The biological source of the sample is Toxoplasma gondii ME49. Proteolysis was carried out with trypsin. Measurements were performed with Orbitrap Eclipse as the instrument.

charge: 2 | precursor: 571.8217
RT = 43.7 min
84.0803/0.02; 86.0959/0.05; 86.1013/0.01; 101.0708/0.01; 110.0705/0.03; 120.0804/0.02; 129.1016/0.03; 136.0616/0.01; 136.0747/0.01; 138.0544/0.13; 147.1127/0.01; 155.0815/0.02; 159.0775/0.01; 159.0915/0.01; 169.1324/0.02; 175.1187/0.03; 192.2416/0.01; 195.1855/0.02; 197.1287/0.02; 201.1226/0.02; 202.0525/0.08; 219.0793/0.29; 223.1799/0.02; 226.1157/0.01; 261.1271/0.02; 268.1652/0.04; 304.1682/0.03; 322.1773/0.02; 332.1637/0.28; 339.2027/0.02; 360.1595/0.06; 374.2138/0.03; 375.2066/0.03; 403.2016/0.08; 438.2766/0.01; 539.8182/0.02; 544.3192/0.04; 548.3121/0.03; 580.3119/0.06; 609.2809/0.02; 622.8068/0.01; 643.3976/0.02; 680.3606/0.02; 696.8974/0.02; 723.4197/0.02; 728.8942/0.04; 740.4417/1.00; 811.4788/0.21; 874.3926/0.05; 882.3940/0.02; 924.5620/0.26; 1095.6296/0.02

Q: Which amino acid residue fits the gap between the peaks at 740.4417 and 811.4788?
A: The distance between the peaks is 71.0371, which fits the residue mass of alanine (A), 71.0371.

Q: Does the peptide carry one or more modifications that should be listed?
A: Affirmative: oxidation on M2.

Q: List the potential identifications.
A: AM(+15.99)LAPVAVAAGR
Match confidence: confident
Alternative assignments: none in contention

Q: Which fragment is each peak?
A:
- imm L/I, 86.0959
- b(2)-CH4SO, 155.0815
- int(PV-CO), 169.1324
- y(1), 175.1187
- int(PV), 197.1287
- b(2), 219.0793
- int(M(+15.99)L), 261.1271
- b(3)-CH4SO, 268.1652
- a(3), 304.1682
- b(3), 332.1637
- b(4)-CH4SO, 339.2027
- y(4), 374.2138
- a(4), 375.2066
- b(4), 403.2016
- p-CH4SO^2+, 539.8182
- y(6), 544.3192
- y(8)-NH3, 723.4197
- y(8), 740.4417
- y(9), 811.4788
- y(10), 924.5620

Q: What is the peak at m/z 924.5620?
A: Ion y(10) is the peak at m/z 924.5620: the last 10 residues (LAPVAVAAGR), charge 1+.

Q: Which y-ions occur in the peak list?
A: y1, y4, y6, y8, y9 and y10.

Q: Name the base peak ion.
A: The signal at m/z 740.4417 corresponds to y(8), namely the last 8 residues (PVAVAAGR), charge 1+.